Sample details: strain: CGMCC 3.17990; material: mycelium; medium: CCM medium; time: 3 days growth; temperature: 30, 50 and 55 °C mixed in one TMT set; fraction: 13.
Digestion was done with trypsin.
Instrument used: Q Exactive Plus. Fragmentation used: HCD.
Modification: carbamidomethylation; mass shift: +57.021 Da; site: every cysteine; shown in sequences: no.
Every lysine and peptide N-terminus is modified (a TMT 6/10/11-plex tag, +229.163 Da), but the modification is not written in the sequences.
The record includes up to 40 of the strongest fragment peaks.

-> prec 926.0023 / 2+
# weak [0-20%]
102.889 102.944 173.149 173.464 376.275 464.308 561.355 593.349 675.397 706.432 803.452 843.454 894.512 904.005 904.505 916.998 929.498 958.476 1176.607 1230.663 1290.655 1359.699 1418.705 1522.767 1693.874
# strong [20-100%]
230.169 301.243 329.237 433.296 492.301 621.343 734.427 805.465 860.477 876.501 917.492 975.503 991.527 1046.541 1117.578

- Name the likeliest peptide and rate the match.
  {"VYEIAAN[+0.9840]GQNQGK": 0.99}

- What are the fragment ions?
  376.275 y1; 433.296 y2; 561.355 y3; 675.397 y4; 803.452 y5; 860.477 y6; 975.503 y7; 1046.541 y8; 1117.578 y9; 1230.663 y10; 1359.699 y11; 1522.767 y12; 329.237 b1; 492.301 b2; 621.343 b3; 734.427 b4; 805.465 b5; 876.501 b6; 991.527 b7; 1176.607 b9; 1290.655 b10; 1418.705 b11; 843.454 y6-NH3; 958.476 y7-NH3; 301.243 a1; 464.308 a2; 593.349 a3; 706.432 a4; 916.998 prec-H2O^2; 917.492 prec-NH3^2; 230.169 intact tag

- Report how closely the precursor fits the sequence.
  Calculation gives m/z 926.0043, hence an error of -2.1 ppm.

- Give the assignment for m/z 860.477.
  m/z 860.477 is identified as y6, representing the last 6 residues (GQNQGK), charge 1+.

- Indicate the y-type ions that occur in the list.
  y1, y2, y3, y4, y5, y6, y7, y8, y9, y10, y11 and y12.

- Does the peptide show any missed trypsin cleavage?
  Count: 0.